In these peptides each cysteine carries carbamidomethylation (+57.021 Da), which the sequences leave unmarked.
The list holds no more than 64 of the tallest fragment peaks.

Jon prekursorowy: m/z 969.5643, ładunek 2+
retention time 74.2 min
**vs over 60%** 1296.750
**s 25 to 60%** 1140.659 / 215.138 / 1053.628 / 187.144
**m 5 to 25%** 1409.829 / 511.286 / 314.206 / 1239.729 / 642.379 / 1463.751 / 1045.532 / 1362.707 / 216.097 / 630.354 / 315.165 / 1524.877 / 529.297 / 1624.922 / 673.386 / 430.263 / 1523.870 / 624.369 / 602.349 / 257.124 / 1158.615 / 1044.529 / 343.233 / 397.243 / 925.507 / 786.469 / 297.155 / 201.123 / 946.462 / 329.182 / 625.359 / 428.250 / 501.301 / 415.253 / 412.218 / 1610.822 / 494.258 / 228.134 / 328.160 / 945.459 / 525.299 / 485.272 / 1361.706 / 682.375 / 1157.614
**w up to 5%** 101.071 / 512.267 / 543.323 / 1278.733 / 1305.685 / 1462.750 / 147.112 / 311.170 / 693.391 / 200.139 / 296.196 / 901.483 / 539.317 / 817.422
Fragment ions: y1+ at 147.112, y3+ at 343.233, y4+ at 430.263, y5+ at 501.301, y6+ at 602.349, y7+ at 673.386, y8+ at 786.469, y11+ at 1053.628, y12+ at 1140.659, y13+ at 1239.729, y14+ at 1296.750, y15+ at 1409.829, y16+ at 1523.870, y17+ at 1624.922, b2+ at 215.138, b3+ at 314.206, b4+ at 415.253, b5+ at 529.297, b6+ at 642.379, y14-H2O+ at 1278.733, b3-H2O+ at 296.196, b4-H2O+ at 397.243, b5-H2O+ at 511.286, b5-NH3+ at 512.267, b6-H2O+ at 624.369, b6-NH3+ at 625.359, b7-NH3+ at 682.375, a2+ at 187.144, int(NI-CO) at 200.139, int(VT) at 201.123, int(TN) at 216.097, int(NI) at 228.134, int(VTN-H2O) at 297.155, int(TNI-H2O) at 311.170, int(VTN) at 315.165, int(TNI) at 329.182, int(IVTN) at 428.250, y16+ iso1 at 1524.877
Sequences that fit:
1) TIVTNIGVSPAVLATASPVK: 0.99
PTMs: none; Formula: C87H152N22O27; Mass error: -2.9 ppm; Matched intensity: 76%; Bonds covered: 15 of 19; Observed mass: 1937.114 Da; Residues the ladder does not order: T1-I2, P10-V12, P18-V19
Further peaks fit a co-eluting peptide: AGQAFTGFIVEADSPGITR/2 at m/z 968.99, with b3+ at 257.124, b4+ at 328.160, y5+ at 543.323, y6+ at 630.354, y9+ at 945.459, y10+ at 1044.529, y11+ at 1157.614, y13+ at 1361.706, y14+ at 1462.750

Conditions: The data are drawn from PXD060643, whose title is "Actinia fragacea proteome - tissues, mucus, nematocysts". Sampled organism(s): Actinia fragacea. Recorded for this sample: material: nematocysts; extract: SDT buffer protein extract, trypsin digest. Enzyme used for proteolysis: trypsin. What were the spectra measured on? Q Exactive HF.